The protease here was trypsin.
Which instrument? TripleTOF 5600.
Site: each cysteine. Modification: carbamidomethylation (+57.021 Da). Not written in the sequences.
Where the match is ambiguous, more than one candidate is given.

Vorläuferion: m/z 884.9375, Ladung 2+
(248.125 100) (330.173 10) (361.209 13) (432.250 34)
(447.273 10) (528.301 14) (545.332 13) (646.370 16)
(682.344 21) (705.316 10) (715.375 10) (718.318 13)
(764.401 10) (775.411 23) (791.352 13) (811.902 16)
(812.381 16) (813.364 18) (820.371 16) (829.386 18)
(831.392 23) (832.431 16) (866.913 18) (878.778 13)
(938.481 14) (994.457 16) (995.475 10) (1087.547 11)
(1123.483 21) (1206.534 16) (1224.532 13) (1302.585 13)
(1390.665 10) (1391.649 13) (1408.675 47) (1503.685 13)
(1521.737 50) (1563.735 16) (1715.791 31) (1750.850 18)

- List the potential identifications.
  LDTLCDLYETLAITQ
Confidence in the match: almost certain

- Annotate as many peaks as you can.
  248.13 y2, 361.21 y3, 432.25 y4, 528.30 y5-NH3, 545.33 y5, 646.37 y6, 718.32 b6, 775.41 y7, 831.39 b7, 938.48 y8, 994.46 b8, 1123.48 b9, 1206.53 b10-H2O, 1224.53 b10, 1390.67 b12-H2O, 1408.68 b12, 1521.74 b13